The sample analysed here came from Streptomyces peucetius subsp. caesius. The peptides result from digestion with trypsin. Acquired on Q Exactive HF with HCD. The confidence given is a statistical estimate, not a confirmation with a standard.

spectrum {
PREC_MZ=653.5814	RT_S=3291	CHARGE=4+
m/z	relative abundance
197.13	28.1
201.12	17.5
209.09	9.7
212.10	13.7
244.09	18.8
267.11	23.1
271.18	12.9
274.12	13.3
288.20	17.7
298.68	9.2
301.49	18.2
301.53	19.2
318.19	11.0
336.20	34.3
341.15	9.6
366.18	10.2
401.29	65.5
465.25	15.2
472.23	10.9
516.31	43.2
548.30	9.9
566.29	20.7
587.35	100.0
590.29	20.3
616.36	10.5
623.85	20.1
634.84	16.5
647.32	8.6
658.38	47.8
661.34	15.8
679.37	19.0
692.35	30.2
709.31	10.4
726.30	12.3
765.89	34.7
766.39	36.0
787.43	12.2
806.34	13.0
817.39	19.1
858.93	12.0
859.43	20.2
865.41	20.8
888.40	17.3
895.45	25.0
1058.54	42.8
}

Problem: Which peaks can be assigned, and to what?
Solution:
288.20: y2 +IR
401.29: y3 +I
516.31: y4 +D
587.35: y5 +A
658.38: y6 +A
787.43: y7 +E
634.84: y11^2+
692.35: y12^2+ +D
765.89: y13^2+ +F
858.93: y14^2+ +W
336.20: b3 +VVH
465.25: b4 +E
566.29: b5 +T
679.37: b6 +L
895.45: b8 +TD
271.18: y2-17
318.19: b3-18
212.10: NP internal
244.09: NE internal
267.11: HE internal
341.15: PNE internal
366.18: VHE internal
766.39: y13^2+ isotope
859.43: y14^2+ isotope

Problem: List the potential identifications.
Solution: VVHETLTDWFDRNPNEAADIIR
Confidence: secure

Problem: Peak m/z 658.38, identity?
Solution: Peak at m/z 658.38, assigned y6: the last 6 residues (AADIIR), charge 1+.